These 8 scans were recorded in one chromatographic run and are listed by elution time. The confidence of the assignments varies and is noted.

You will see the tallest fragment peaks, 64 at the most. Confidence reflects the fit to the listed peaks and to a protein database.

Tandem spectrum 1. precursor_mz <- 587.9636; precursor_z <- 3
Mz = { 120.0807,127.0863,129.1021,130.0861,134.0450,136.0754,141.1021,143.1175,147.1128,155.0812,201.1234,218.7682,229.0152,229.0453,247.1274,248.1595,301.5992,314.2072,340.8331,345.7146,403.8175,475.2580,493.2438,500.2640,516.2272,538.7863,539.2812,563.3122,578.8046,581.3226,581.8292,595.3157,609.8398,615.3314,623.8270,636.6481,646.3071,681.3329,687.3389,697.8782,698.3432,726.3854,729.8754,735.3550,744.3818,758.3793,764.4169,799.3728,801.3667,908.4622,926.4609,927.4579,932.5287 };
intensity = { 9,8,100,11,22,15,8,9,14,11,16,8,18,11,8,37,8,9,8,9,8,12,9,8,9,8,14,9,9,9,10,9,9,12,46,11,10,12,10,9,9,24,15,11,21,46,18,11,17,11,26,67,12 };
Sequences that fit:
* KAVANTM(ox)RTSLGPN(deam)GLD | 85%
Modified residues: oxidation on M7 and deamidation on N14
Error: -2.1 ppm
Marked peaks: 134.0450 is y1, 141.1021 is b3-H2O(2+), 247.1274 is y2, 516.2272 is y5, 538.7863 is b10(2+), 595.3157 is b11(2+), 623.8270 is b12(2+), 729.8754 is b14(2+), 758.3793 is b15(2+)

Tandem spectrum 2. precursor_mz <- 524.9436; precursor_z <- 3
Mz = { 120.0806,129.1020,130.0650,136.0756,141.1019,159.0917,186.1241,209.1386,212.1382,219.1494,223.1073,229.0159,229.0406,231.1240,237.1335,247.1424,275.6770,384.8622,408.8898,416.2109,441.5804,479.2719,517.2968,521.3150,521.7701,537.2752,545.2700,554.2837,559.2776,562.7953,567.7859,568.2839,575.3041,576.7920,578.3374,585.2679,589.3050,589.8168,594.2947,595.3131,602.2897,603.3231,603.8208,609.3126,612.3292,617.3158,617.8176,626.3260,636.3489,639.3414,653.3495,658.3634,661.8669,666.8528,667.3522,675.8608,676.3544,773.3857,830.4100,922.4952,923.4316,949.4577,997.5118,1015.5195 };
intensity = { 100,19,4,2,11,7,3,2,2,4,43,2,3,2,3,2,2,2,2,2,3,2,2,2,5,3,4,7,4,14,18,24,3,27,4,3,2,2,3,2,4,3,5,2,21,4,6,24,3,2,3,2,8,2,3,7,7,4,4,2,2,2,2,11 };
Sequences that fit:
* KTEWLDGK(cam)HVVFG | 30%
* KTE(cam)WLDGKHVVFG | 30%
Marked peaks (first sequence): 120.0806 is immonium F, 159.0917 is immonium W, 209.1386 is int HV-CO, 212.1382 is b2-H2O, 219.1494 is int VF-CO, 223.1073 is y2, 237.1335 is int HV, 247.1424 is int VF, 479.2719 is int GK(cam)HV, 521.3150 is int K(cam)HVV, 545.2700 is b4, 567.7859 is b9-H2O(2+), 568.2839 is b9-NH3(2+), 576.7920 is b9(2+), 617.3158 is b10-H2O(2+), 617.8176 is b10-NH3(2+), 626.3260 is b10(2+), 666.8528 is b11-H2O(2+), 667.3522 is b11-NH3(2+), 675.8608 is b11(2+), 773.3857 is b6, 830.4100 is b7, 997.5118 is b8-H2O, 1015.5195 is b8

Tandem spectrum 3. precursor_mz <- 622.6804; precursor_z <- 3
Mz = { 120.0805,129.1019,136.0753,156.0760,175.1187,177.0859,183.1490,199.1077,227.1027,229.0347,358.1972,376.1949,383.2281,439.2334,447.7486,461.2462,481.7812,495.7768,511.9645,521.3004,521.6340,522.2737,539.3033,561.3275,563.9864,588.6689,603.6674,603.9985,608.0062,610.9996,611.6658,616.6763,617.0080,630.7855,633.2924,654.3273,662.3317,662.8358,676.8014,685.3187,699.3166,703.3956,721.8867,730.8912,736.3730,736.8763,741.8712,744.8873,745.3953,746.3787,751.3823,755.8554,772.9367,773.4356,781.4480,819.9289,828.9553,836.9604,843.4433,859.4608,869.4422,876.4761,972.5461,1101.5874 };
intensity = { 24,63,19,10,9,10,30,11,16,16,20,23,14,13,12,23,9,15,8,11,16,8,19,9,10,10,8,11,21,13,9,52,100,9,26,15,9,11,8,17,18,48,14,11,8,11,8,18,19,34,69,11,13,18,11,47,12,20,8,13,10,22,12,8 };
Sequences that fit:
* PIGRGQRELIIGDRQTG | 99%
Modified residues: none
Error: -2.0 ppm
Marked peaks: 177.0859 is y2, 183.1490 is a2, 383.2281 is b7(2+), 439.2334 is b8-NH3(2+), 447.7486 is b8(2+), 461.2462 is y4, 495.7768 is b9-NH3(2+), 616.6763 is precursor-H2O(3+), 617.0080 is precursor-NH3(3+), 633.2924 is y6, 703.3956 is b13(2+), 721.8867 is y13(2+), 746.3787 is y7, 772.9367 is b14-NH3(2+), 773.4356 is b14-NH3(2+) isotope, 781.4480 is b14(2+), 819.9289 is y15-NH3(2+), 836.9604 is b15-NH3(2+), 859.4608 is y8, 876.4761 is b8-H2O, 972.5461 is y9, 1101.5874 is y10

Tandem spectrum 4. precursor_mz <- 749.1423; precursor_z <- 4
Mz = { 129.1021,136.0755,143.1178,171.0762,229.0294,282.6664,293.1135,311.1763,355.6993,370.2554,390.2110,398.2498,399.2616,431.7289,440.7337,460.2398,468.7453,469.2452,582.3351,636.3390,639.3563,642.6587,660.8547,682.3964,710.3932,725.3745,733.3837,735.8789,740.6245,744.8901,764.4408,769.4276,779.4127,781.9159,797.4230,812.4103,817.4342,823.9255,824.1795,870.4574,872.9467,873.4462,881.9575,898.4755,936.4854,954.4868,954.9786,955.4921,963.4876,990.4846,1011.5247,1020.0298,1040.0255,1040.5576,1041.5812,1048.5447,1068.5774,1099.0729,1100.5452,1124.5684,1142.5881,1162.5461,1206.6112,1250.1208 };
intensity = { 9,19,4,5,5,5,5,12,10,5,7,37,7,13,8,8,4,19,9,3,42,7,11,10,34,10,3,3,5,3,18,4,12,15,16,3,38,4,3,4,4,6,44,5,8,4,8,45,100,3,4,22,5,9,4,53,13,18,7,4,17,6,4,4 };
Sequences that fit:
* RAAVPSGASTGIYEALELRDGDKQRYLG | 99%
Modified residues: none
Error: +1.2 ppm
Marked peaks: 136.0755 is immonium Y, 282.6664 is b6-H2O(2+), 293.1135 is int YE, 311.1763 is b7-H2O(2+), 355.6993 is b8(2+), 370.2554 is a4, 390.2110 is b9-H2O(2+), 398.2498 is b4, 431.7289 is y7-NH3(2+), 440.7337 is b10-H2O(2+), 460.2398 is y8-NH3(2+), 468.7453 is y8(2+), 469.2452 is b11-H2O(2+), 582.3351 is b6, 636.3390 is y5, 639.3563 is b7, 642.6587 is y16(3+), 660.8547 is y11(2+), 682.3964 is a8, 710.3932 is b8, 725.3745 is y12(2+), 744.8901 is precursor-NH3(4+), 764.4408 is y6, 769.4276 is a9, 779.4127 is b9-H2O, 781.9159 is y13(2+), 797.4230 is b9, 817.4342 is y14(2+), 872.9467 is y15-H2O(2+), 873.4462 is y15-NH3(2+), 881.9575 is y15(2+), 898.4755 is b10, 936.4854 is y8, 954.4868 is y16-H2O(2+), 954.9786 is y16-NH3(2+), 955.4921 is b11, 963.4876 is y16(2+), 1011.5247 is y17-NH3(2+), 1020.0298 is y17(2+), 1040.0255 is y18-NH3(2+), 1048.5447 is y18(2+), 1068.5774 is b12, 1099.0729 is y19(2+), 1142.5881 is y20(2+), 1206.6112 is y22(2+), 1250.1208 is y23(2+)

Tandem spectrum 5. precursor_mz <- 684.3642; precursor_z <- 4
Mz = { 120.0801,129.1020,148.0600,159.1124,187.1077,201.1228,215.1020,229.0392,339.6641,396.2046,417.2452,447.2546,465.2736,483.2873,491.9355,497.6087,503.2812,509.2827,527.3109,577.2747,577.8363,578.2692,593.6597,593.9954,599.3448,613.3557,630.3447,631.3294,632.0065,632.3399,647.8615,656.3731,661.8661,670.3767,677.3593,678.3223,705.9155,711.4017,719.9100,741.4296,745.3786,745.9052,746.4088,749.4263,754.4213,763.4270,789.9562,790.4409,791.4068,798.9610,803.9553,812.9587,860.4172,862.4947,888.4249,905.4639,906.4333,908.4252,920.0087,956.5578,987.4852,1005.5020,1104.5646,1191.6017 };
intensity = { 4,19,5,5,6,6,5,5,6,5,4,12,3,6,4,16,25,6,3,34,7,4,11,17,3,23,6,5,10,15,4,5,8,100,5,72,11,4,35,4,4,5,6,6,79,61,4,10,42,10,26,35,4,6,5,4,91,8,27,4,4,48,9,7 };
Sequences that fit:
* GKLTGMAFRVPTANVSVVDLTC(cam)RLE | 90%
Modified residues: carbamidomethylation on C22
Error: -1.1 ppm
Marked peaks: 120.0801 is immonium F, 148.0600 is y1, 339.6641 is y5(2+), 396.2046 is y6(2+), 417.2452 is y3, 577.2747 is y4, 630.3447 is b12(2+), 678.3223 is y5, 791.4068 is y6, 888.4249 is y7-H2O, 906.4333 is y7, 987.4852 is y8-H2O, 1005.5020 is y8, 1104.5646 is y9, 1191.6017 is y10

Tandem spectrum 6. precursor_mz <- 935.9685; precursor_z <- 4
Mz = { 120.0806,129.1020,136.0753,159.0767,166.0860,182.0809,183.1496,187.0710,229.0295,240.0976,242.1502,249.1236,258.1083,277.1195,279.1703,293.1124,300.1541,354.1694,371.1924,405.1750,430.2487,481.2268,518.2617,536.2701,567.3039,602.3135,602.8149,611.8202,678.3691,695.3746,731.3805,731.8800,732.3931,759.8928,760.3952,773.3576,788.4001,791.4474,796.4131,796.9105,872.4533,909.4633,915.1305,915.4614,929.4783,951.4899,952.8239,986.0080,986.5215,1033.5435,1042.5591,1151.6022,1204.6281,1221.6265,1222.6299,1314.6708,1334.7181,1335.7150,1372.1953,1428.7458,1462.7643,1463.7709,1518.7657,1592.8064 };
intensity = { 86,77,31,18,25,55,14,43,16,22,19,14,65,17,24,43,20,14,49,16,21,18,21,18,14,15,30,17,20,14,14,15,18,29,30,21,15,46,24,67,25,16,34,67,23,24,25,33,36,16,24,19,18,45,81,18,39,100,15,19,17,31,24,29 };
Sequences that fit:
* KVFDEFK(cam)PLVEEPQNLIKQNC(cam)ELFEQLGEY | 15%
* KVFD(cam)EFKPLVEEPQNLIKQNC(cam)ELFEQLGEY | 10%
* KVFDE(cam)FKPLVEEPQNLIKQNC(cam)ELFEQLGEY | 10%
Marked peaks (first sequence): 120.0806 is immonium F, 136.0753 is immonium Y, 182.0809 is y1, 293.1124 is y2-H2O, 300.1541 is int LGE, 371.1924 is int EQL, 405.1750 is int FEQ, 481.2268 is y4, 518.2617 is int LFEQ, 695.3746 is b11(2+), 759.8928 is b12(2+), 760.3952 is b12(2+) isotope, 872.4533 is b14(2+), 915.1305 is b22(3+), 915.4614 is b22(3+) isotope, 929.4783 is b15(2+), 951.4899 is b7, 952.8239 is b23(3+), 986.0080 is b16(2+), 1033.5435 is b17-H2O(2+), 1042.5591 is b17(2+), 1372.1953 is b22(2+), 1428.7458 is b23(2+), 1518.7657 is b12

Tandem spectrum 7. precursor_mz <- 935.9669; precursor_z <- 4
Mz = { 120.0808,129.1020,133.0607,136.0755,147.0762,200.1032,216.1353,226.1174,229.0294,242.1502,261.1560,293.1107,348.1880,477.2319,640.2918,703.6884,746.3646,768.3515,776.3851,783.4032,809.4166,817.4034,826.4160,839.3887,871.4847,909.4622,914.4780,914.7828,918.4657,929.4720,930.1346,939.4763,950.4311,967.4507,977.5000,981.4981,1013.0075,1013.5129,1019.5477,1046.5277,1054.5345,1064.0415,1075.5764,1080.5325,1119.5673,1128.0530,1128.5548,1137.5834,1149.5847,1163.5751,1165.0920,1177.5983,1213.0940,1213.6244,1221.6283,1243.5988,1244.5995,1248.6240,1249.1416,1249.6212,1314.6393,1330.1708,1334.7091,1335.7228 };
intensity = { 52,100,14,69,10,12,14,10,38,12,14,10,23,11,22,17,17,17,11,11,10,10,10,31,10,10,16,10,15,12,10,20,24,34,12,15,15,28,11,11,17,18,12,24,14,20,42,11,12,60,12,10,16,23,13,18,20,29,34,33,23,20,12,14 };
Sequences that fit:
* KKSPLTIC(cam)FPEYTGPSAFTEAVAYIQAQYESKN via the M+2 peak | 99%
Modified residues: carbamidomethylation on C8
Marked peaks: 120.0808 is immonium F, 129.1020 is b2(2+), 133.0607 is y1, 136.0755 is immonium Y, 200.1032 is int QA, 216.1353 is int KS, 242.1502 is int IQ, 261.1560 is y2, 293.1107 is int EY, 348.1880 is y3, 477.2319 is y4, 640.2918 is y5, 768.3515 is y6, 783.4032 is b13(2+), 839.3887 is y7, 939.4763 is b17(2+), 950.4311 is y8-NH3, 967.4507 is y8, 1013.0075 is b18(2+), 1013.5129 is b18(2+) isotope, 1054.5345 is b19-H2O(2+), 1080.5325 is y9, 1128.0530 is b20(2+), 1128.5548 is b20(2+) isotope, 1163.5751 is b21(2+), 1213.0940 is b22(2+), 1243.5988 is y10, 1244.5995 is y10 isotope, 1248.6240 is b23(2+), 1314.6393 is y11, 1330.1708 is b24(2+)

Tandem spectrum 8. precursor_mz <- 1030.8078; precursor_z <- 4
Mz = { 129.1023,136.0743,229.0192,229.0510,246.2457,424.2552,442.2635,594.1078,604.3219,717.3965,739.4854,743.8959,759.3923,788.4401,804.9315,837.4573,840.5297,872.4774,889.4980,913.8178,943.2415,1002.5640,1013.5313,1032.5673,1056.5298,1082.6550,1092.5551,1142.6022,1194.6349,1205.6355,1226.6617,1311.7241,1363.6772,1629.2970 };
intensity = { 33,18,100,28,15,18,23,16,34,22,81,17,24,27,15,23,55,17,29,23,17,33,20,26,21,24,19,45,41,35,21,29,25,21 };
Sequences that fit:
* KAIEPPPLDAVIEAEHTLRELDALDANDELTPLGRILA via the M+1 peak | 60%
Marked peaks: 424.2552 is b4-H2O, 442.2635 is b4, 739.4854 is y7, 840.5297 is y8, 1032.5673 is b10, 1082.6550 is y10, 1226.6617 is y34(3+), 1311.7241 is y12

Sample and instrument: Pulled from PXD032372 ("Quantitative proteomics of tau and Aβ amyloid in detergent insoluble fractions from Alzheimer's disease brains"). organism=Homo sapiens. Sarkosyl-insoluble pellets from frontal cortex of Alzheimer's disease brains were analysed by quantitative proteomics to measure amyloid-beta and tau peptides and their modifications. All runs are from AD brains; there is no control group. 1% sarkosyl extraction of frontal cortex, 100,000g pellet, trypsin or Lys-N digestion, stable isotope labelled standards, label-free LC-MS/MS on Orbitrap. The sample: material: frontal cortex; clinical group: Alzheimer's disease. enzyme=Lys-N. MS2 spectra: HCD, acquired on Orbitrap Eclipse.